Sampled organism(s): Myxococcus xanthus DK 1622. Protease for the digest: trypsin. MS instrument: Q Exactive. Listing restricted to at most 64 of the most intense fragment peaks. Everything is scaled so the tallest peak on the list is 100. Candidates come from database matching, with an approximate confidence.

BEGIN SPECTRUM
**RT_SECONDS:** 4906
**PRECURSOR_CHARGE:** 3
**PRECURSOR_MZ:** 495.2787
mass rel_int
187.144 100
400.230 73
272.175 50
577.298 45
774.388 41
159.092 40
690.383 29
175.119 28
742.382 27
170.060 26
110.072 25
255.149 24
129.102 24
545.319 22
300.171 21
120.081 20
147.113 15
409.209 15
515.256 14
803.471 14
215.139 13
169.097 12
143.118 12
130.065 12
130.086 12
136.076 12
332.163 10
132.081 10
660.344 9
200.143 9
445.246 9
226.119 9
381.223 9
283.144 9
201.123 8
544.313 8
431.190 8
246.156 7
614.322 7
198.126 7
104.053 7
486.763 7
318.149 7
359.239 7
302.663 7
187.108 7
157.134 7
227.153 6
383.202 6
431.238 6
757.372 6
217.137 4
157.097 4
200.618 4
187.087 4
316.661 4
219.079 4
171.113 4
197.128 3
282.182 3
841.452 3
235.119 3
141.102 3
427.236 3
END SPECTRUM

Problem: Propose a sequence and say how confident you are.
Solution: VSMLIVVGAVDPQR, 90%

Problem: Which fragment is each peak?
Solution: y1 = 175.119 | y3 = 400.230 | y3++ = 200.618 | y4 = 515.256 | y5 = 614.322 | y7 = 742.382 | y8 = 841.452 | b2 = 187.108 | b3 = 318.149 | b4 = 431.238 | b5 = 544.313 | y3-NH3 = 383.202 | b2-H2O = 169.097 | int SML = 332.163 | int SMLI = 445.246 | imm M = 104.053

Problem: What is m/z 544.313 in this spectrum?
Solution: Peak at m/z 544.313, assigned b5: the first 5 residues (VSMLI), charge 1+.